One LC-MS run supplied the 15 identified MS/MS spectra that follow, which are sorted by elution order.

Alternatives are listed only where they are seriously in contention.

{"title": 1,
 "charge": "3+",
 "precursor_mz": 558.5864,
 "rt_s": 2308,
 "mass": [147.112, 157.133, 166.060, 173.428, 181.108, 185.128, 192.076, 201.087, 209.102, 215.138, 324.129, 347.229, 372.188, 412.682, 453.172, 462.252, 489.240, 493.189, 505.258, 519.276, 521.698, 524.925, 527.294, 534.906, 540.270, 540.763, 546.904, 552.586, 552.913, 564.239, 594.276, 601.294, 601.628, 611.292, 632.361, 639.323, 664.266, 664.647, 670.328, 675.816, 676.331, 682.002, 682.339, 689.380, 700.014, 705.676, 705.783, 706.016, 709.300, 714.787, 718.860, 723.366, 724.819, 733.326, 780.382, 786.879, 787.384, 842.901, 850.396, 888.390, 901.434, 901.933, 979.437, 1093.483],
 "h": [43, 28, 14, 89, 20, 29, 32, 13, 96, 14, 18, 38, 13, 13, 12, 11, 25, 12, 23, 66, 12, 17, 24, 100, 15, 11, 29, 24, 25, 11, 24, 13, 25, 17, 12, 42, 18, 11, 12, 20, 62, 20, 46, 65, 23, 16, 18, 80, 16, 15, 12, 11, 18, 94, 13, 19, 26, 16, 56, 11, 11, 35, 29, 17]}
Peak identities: y1 (147.112) | a2 (181.108) | b2 (209.102) | b3 (324.129) | y3 (347.229) | EKN internal (372.188) | b7^2 (412.682) | b4 (453.172) | y4 (462.252) | b8^2 (493.189) | y5 (519.276) | b9^2 (521.698) | y14^3 (534.906) | parent-H2O^3 (552.586) | parent-NH3^3 (552.913) | b5-NH3 (564.239) | y11^2 (611.292) | y6 (632.361) | b12^2 (664.266) | y12^2 (675.816) | y7 (689.380) | b13-H2O^2 (705.783) | b13^2 (714.787) | y13-NH3^2 (724.819) | y13^2 (733.326) | y8 (850.396) | y9 (979.437) | y10 (1093.483)
Leading candidate: AHDEKNEC[+58.0055]GIGDTVK (confidence 90%)
Neutral mass: 1672.737 Da

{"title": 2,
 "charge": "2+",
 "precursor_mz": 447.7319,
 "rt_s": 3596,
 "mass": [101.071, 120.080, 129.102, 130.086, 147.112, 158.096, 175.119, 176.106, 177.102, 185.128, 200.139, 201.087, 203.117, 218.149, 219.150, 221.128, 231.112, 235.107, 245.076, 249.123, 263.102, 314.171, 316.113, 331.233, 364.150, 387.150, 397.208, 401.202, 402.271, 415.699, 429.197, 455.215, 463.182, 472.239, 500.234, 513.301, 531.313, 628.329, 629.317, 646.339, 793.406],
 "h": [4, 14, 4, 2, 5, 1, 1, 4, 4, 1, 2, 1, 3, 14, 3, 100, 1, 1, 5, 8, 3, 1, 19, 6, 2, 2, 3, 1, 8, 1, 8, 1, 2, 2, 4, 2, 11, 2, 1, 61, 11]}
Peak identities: imm F (120.080) | y1-H2O (129.102) | y1-NH3 (130.086) | y1 (147.112) | AL internal (185.128) | y2-H2O (200.139) | EA internal (201.087) | y2 (218.149) | y2 isotope (219.150) | a2 (221.128) | b2-H2O (231.112) | FD-CO internal (235.107) | DE internal (245.076) | b2 (249.123) | FD internal (263.102) | EAL internal (314.171) | DEA internal (316.113) | y3 (331.233) | b3 (364.150) | y7^2 (397.208) | y4 (402.271) | DEAL internal (429.197) | FDEA internal (463.182) | y5-H2O (513.301) | y5 (531.313) | y6-H2O (628.329) | y6-NH3 (629.317) | y6 (646.339) | y7 (793.406)
Leading candidate: TFDEALAK (confidence 99%)
Bonds covered: 7 of 7
Neutral mass: 893.449 Da
Stretches of unproven order: none

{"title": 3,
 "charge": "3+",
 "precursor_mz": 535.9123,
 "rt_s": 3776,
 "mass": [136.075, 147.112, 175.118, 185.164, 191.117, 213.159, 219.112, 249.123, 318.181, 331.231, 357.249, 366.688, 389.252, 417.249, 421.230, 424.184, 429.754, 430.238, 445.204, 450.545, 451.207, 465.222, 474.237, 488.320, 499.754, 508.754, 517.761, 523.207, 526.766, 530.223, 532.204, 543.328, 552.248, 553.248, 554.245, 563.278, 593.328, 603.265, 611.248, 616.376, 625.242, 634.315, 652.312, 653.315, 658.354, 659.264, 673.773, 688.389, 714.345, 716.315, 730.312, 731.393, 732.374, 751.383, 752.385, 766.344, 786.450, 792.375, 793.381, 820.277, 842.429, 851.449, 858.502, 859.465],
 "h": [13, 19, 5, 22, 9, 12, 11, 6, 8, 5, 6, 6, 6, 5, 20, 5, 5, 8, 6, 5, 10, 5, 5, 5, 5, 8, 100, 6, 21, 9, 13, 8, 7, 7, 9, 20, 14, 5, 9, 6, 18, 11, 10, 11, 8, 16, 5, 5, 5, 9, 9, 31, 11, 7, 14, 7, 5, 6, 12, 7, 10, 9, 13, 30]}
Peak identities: y1 (147.112) | y3 (357.249) | y7^2 (474.237) | b4 (530.223) | b8^2 (532.204) | y4 (543.328) | b9^2 (625.242) | y5 (658.354) | b5 (659.264) | b10^2 (673.773) | y11-H2O^2 (716.315) | b11^2 (730.312) | y6 (786.450) | b6 (820.277)
Leading candidate: RDEEEC[+58.0055]KDWPIK (confidence 90%)
Neutral mass: 1604.715 Da

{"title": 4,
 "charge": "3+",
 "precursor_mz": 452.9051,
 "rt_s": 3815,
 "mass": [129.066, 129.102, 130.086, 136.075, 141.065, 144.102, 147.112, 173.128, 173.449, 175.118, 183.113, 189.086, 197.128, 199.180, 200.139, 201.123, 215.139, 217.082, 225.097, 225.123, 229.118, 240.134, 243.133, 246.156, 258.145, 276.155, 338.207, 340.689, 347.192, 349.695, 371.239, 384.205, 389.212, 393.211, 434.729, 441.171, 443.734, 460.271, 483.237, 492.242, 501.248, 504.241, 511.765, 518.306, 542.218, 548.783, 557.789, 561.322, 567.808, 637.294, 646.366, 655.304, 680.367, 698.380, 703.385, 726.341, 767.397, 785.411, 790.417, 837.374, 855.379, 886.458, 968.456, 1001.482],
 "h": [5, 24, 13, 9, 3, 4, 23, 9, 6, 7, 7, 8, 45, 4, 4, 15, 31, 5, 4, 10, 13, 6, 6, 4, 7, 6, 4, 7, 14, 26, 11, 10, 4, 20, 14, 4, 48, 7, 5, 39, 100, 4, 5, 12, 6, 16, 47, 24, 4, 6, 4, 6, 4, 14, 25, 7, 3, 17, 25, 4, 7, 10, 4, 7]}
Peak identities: y1-H2O (129.102) | y1-NH3 (130.086) | y1 (147.112) | TS internal (189.086) | a2 (215.139) | DT internal (217.082) | SH internal (225.097) | b2-H2O (225.123) | LD internal (229.118) | b2 (243.133) | y2-H2O (258.145) | y2 (276.155) | b3-H2O (338.207) | y6-H2O^2 (340.689) | y3 (347.192) | y6^2 (349.695) | y7-H2O^2 (384.205) | y7^2 (393.211) | y8-H2O^2 (434.729) | DTSH internal (441.171) | y8^2 (443.734) | y4 (460.271) | y9-H2O^2 (492.242) | y9^2 (501.248) | y10-H2O^2 (548.783) | y10^2 (557.789) | y5 (561.322) | y6-H2O (680.367) | y6 (698.380) | y7-H2O (767.397) | y7 (785.411) | y8 (886.458) | y9 (1001.482)
Leading candidate: ELLDTSHTIAEK (confidence 99%)
Bonds covered: 10 of 11
Neutral mass: 1355.693 Da
Stretches of unproven order: E1-L2
Further peaks fit a co-eluting peptide: LSGQFPVR (2+), giving y1 (175.118) | b2 (201.123) | y3 (371.239) | y4 (518.306) | y5 (646.366) | y6 (703.385) | y7 (790.417)

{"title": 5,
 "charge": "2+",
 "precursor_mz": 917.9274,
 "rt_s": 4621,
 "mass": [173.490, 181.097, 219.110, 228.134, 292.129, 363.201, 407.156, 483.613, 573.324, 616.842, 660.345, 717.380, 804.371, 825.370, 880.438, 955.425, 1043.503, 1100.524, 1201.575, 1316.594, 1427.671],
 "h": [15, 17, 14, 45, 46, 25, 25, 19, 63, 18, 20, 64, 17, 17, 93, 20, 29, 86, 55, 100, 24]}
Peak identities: b3 (228.134) | YQ internal (292.129) | YQD internal (407.156) | y5 (573.324) | y6 (660.345) | y7 (717.380) | y14^2 (804.371) | y8 (880.438) | b9 (955.425) | y9 (1043.503) | y10 (1100.524) | y11 (1201.575) | y12 (1316.594)
Leading candidate: AGVYQDTGYYGSPETVK (confidence 99%)
Bonds covered: 9 of 16
Neutral mass: 1833.840 Da
Stretches of unproven order: A1-V3, Y4-Q5, P13-K17

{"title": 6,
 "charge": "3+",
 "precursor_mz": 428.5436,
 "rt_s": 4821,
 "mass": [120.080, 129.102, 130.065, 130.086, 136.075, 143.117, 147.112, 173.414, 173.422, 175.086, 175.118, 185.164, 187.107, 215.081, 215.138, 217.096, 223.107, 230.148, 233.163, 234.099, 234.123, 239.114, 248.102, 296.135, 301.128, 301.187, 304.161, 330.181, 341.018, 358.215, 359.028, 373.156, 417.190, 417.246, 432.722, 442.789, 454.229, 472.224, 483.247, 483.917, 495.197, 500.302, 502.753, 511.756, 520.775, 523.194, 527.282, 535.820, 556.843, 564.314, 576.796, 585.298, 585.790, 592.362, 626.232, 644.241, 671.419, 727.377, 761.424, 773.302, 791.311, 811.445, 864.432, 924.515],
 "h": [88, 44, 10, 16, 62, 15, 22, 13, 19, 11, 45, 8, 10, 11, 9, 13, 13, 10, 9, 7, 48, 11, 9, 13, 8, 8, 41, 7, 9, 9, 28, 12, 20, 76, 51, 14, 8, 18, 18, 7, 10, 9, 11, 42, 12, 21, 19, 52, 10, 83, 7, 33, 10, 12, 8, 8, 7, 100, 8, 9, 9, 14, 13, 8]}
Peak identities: imm F (120.080) | imm Y (136.075) | y1 (175.118) | a2 (234.123) | TH internal (239.114) | GTH internal (296.135) | b3-H2O (301.128) | y2 (304.161) | y3 (417.246) | y6^2 (432.722) | y7^2 (483.247) | y8-H2O^2 (502.753) | y8^2 (511.756) | y4 (564.314) | y5 (727.377) | y6 (864.432)
Leading candidate: NFGTHYFLER (confidence 99%)
Bonds covered: 8 of 9
Neutral mass: 1282.609 Da
Stretches of unproven order: N1-F2

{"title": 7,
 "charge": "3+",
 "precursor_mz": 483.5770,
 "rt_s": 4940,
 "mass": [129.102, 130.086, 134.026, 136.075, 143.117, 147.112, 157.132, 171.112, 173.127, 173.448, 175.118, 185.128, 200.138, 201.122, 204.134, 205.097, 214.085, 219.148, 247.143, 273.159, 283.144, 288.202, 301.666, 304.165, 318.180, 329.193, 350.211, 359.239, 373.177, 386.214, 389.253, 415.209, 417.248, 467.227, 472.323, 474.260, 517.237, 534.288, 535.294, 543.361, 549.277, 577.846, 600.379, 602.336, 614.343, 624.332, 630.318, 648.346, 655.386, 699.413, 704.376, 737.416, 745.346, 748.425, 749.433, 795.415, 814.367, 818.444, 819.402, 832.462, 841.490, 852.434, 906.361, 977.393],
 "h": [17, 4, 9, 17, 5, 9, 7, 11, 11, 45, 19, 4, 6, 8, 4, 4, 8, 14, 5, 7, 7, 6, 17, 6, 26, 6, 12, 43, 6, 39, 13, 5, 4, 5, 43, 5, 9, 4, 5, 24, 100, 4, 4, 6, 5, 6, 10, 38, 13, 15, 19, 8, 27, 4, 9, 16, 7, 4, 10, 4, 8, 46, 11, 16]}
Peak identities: y1 (175.118) | y2 (288.202) | y3 (359.239) | b7^2 (373.177) | y4 (472.323) | b5 (517.237) | y5 (543.361) | b6 (630.318) | y6 (704.376) | b7 (745.346) | y7 (819.402) | b8 (906.361) | b9 (977.393)
Leading candidate: SGRESLDC[+58.0055]ALALR (confidence 90%)
Neutral mass: 1447.709 Da

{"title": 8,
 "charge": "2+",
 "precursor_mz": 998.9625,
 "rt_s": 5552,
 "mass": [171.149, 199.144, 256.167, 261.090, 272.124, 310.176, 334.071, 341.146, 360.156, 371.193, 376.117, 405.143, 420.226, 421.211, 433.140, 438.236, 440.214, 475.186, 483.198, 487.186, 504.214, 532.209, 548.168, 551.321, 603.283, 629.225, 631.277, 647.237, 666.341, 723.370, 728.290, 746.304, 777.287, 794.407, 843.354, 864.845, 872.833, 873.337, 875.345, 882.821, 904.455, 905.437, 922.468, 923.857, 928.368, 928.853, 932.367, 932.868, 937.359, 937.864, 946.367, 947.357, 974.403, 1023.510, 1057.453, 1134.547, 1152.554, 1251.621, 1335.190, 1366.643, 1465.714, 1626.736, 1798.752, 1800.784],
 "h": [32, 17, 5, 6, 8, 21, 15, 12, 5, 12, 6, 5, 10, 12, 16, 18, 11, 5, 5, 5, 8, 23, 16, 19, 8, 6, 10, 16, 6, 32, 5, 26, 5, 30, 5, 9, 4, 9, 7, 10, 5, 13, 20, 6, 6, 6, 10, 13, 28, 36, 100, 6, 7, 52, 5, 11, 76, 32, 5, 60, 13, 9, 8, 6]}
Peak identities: a2 (171.149) | b2 (199.144) | b3 (256.167) | C[+58.0055]V internal (261.090) | VGD internal (272.124) | y2 (310.176) | GDC[+58.0055] internal (334.071) | b4 (371.193) | DC[+58.0055]V internal (376.117) | y3-H2O (420.226) | y3-NH3 (421.211) | VGDC[+58.0055] internal (433.140) | y3 (438.236) | C[+58.0055]VDV internal (475.186) | a5 (504.214) | b5 (532.209) | y4 (551.321) | a6 (603.283) | b6 (631.277) | y5 (666.341) | y6 (723.370) | b7-H2O (728.290) | b7 (746.304) | y7 (794.407) | y8-H2O (904.455) | y8-NH3 (905.437) | y8 (922.468) | b9 (974.403) | y9 (1023.510) | b10-H2O (1057.453) | y10-H2O (1134.547) | y10 (1152.554) | y11 (1251.621) | y12 (1366.643) | y13 (1465.714) | y14 (1626.736)
Leading candidate: VVGDC[+58.0055]VDVETQAGDIQYK (confidence 90%)
Neutral mass: 1995.910 Da

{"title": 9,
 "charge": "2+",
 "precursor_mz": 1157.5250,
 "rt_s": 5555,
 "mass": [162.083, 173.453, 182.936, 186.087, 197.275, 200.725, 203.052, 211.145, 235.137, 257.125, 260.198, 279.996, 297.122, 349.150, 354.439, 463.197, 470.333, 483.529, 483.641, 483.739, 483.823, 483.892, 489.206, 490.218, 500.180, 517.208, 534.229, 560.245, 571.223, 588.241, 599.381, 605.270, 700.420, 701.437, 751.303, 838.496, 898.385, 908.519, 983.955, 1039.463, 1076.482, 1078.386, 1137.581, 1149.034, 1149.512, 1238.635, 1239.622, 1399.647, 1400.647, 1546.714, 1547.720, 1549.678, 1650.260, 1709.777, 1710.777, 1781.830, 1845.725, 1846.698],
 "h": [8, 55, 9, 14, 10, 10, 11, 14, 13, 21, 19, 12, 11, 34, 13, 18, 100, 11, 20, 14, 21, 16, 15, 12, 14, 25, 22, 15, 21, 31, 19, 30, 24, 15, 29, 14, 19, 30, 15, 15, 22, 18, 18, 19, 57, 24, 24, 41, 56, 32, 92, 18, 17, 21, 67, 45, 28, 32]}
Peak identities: NAA internal (257.125) | y2 (260.198) | b3 (349.150) | b4 (463.197) | y4 (470.333) | b5-NH3 (517.208) | b5 (534.229) | b6-NH3 (588.241) | y5 (599.381) | b6 (605.270) | y6 (700.420) | b7-NH3 (751.303) | b8-NH3 (898.385) | y8 (908.519) | y10 (1137.581) | y11 (1238.635) | y12 (1399.647) | y12 isotope (1400.647) | y13 (1546.714) | y14 (1709.777)
Leading candidate: YGQNAAYFC[+58.0055]TNDAHTEPLLK (confidence 90%)
Neutral mass: 2313.035 Da

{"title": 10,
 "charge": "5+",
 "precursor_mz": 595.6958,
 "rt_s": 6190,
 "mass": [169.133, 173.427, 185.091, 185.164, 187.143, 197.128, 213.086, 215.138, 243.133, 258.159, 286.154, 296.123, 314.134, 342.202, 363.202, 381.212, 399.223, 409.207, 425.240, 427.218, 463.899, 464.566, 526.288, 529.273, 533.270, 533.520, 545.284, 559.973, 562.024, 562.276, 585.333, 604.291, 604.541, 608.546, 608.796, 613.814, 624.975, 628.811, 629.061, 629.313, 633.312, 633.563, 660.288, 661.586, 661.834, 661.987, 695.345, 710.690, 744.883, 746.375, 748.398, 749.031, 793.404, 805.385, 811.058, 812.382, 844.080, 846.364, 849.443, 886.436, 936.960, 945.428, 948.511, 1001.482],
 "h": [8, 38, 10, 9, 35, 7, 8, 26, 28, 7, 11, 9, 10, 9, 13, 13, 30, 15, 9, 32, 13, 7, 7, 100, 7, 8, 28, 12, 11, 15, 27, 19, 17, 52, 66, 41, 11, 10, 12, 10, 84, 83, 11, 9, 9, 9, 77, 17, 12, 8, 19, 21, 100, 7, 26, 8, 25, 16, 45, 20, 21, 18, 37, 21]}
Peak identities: b2-H2O (213.086) | b3-H2O (314.134) | b4-H2O (427.218) | y10^3 (463.899) | b5-H2O (526.288) | y12^3 (529.273) | y8^2 (545.284) | y9^2 (613.814) | y15^3 (624.975) | y10^2 (695.345) | y17^3 (710.690) | y11^2 (744.883) | y18^3 (749.031) | y19^3 (811.058) | y20^3 (844.080) | y14^2 (886.436) | y15^2 (936.960) | y16^2 (1001.482)
Leading candidate: ETTIVWDKETGEPVYHAIVWQC[+58.0055]RR (confidence 90%)
Neutral mass: 2973.443 Da

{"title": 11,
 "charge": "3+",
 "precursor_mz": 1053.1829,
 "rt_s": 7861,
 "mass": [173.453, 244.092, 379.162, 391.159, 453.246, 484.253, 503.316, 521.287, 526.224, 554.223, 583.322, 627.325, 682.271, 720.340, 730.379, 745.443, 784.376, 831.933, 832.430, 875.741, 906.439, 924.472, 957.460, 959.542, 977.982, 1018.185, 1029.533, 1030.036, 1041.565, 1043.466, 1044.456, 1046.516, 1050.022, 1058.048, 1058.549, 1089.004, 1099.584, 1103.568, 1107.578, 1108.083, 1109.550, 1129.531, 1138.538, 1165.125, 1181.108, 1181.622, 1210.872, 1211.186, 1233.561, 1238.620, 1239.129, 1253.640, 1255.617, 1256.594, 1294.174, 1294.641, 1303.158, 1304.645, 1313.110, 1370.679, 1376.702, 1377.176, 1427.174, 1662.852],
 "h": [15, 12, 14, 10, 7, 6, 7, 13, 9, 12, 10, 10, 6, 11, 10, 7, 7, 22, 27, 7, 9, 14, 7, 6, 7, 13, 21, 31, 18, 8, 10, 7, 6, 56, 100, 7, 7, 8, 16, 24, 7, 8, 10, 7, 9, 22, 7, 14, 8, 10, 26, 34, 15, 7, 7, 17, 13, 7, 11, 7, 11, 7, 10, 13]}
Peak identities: b3 (244.092) | FQD internal (391.159) | y4 (503.316) | a5 (526.224) | b5 (554.223) | b6 (682.271) | y6 (745.443) | y14^2 (831.933) | y14^2 isotope (832.430) | y16^2 (924.472) | y18^2 (1029.533) | y18^2 isotope (1030.036) | y19^2 (1058.048) | y19^2 isotope (1058.549) | y20^2 (1107.578) | y20^2 isotope (1108.083) | y21^2 (1181.108) | y22^2 (1238.620) | y22^2 isotope (1239.129) | y14 (1662.852)
Leading candidate: AGDYFQDFVGPLGQPSEFVKDDLEEVKK (confidence 90%)
Bonds covered: 11 of 27
Neutral mass: 3156.527 Da
Stretches of unproven order: A1-D3, Y4-F5, P11-L12, G13-Q14, P15-D22, L23-E24, E25-K28

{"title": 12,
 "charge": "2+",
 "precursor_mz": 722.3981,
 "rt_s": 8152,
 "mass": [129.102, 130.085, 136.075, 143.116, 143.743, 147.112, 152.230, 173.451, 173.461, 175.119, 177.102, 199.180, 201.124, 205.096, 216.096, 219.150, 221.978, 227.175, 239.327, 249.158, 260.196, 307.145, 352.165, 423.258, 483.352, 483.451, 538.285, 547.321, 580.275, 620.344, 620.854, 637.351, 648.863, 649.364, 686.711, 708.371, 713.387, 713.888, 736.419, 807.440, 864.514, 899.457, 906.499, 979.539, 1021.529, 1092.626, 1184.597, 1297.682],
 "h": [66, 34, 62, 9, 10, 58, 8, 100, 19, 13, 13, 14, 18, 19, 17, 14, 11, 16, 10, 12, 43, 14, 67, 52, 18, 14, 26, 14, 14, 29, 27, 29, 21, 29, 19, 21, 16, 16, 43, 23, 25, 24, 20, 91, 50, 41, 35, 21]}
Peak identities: y1-H2O (129.102) | y1-NH3 (130.085) | imm Y (136.075) | y1 (147.112) | a2 (177.102) | b2 (205.096) | y2 (260.196) | b3 (352.165) | y3 (423.258) | y4 (538.285) | b5 (580.275) | y10^2 (620.344) | y5 (637.351) | y11^2 (648.863) | y11^2 isotope (649.364) | b6 (708.371) | parent-H2O^2 (713.387) | parent-NH3^2 (713.888) | y6 (736.419) | b7 (807.440) | y7 (864.514) | b8 (906.499) | y8 (979.539) | b9 (1021.529) | y9 (1092.626) | b10 (1184.597) | b11 (1297.682)
Leading candidate: FGFLDKVVDYLK (confidence 99%)
Bonds covered: 11 of 11
Neutral mass: 1442.782 Da
Stretches of unproven order: none

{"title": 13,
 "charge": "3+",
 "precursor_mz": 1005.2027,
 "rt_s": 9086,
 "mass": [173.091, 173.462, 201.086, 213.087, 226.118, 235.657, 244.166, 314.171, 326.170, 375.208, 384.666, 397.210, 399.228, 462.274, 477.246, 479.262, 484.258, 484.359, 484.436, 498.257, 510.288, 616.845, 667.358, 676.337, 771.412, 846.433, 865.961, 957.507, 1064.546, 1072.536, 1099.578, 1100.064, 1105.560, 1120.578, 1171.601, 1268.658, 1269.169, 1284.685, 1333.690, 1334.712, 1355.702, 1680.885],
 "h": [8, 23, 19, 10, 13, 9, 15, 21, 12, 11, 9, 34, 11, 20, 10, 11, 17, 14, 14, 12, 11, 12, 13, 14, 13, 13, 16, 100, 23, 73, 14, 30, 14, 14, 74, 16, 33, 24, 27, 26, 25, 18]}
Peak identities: AE-CO internal (173.091) | AE internal (201.086) | PD internal (213.087) | y2 (244.166) | LAE internal (314.171) | PDI internal (326.170) | y3 (375.208) | PLAD internal (397.210) | b4 (462.274) | y9^2 (479.262) | b11^2 (616.845) | b12^2 (667.358) | y6 (676.337) | y7-H2O (771.412) | y9 (957.507) | y10 (1072.536) | y11 (1171.601) | y12 (1284.685) | b12 (1333.690) | y13 (1355.702) | y16 (1680.885)
Leading candidate: GIKYPLADFNITPDIAIVDPALAETMPK (confidence 90%)
Bonds covered: 11 of 27
Neutral mass: 3012.586 Da
Stretches of unproven order: G1-Y4, P5-I11, P13-I15, P20-L22, A23-T25, P27-K28

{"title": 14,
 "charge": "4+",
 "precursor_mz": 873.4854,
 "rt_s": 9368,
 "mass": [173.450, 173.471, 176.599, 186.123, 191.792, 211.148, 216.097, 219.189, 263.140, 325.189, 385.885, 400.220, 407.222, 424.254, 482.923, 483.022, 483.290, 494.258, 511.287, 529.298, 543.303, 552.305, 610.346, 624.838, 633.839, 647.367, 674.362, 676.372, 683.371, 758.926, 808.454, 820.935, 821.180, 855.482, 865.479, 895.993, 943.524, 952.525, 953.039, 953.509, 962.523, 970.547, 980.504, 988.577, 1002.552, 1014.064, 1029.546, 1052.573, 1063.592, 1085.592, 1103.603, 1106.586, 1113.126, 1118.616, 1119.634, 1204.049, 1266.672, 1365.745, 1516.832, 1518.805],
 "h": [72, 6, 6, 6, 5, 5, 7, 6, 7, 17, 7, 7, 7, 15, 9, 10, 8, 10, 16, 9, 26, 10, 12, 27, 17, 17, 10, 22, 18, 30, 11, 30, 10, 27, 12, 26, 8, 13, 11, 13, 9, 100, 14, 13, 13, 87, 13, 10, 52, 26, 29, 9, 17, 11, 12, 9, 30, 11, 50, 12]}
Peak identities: ASG internal (216.097) | YV internal (263.140) | PLN internal (325.189) | b5 (400.220) | y10^3 (407.222) | PLNV internal (424.254) | b11-H2O^2 (543.303) | b11^2 (552.305) | y10^2 (610.346) | b12-H2O^2 (624.838) | b12^2 (633.839) | y17^3 (647.367) | b13-H2O^2 (674.362) | y18^3 (676.372) | b13^2 (683.371) | y13^2 (758.926) | y14^2 (808.454) | b9 (855.482) | y15^2 (865.479) | y17^2 (970.547) | b10 (1002.552) | y18^2 (1014.064) | y19^2 (1063.592) | b11-H2O (1085.592) | b11 (1103.603) | y9 (1106.586) | y20^2 (1113.126) | b12 (1266.672) | b13 (1365.745) | y13 (1516.832)
Leading candidate: AASGIDKLVFTYVVSPLNVPSIIEKNQEIFAK (confidence 90%)
Bonds covered: 13 of 31
Neutral mass: 3489.912 Da
Stretches of unproven order: A1-I5, D6-V9, P16-L17, P20-I22, E24-K32

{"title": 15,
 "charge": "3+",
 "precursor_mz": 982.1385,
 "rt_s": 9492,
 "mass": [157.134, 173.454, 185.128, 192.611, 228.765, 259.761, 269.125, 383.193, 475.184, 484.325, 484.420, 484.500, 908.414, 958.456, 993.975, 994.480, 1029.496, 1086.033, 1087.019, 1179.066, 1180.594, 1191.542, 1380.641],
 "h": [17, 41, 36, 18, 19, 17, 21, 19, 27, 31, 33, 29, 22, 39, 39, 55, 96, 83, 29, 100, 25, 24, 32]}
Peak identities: a2 (157.134) | b2 (185.128) | b4 (475.184) | b8 (958.456) | y17^2 (993.975) | y17^2 isotope (994.480) | b9 (1029.496) | y19^2 (1086.033) | y20^2 (1179.066) | b20^2 (1191.542) | y23^2 (1380.641)
Leading candidate: IAEC[+58.0055]IWLAATDFENQADYIRSEVTK (confidence 90%)
Neutral mass: 2943.394 Da

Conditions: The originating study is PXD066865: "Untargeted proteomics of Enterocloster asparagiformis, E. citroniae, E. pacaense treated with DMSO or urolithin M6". Recorded for this sample: material: cell lysate; treatment: vehicle (DMSO); time: 4 h. Proteolysis was carried out with trypsin. Acquisition instrument: Orbitrap Fusion.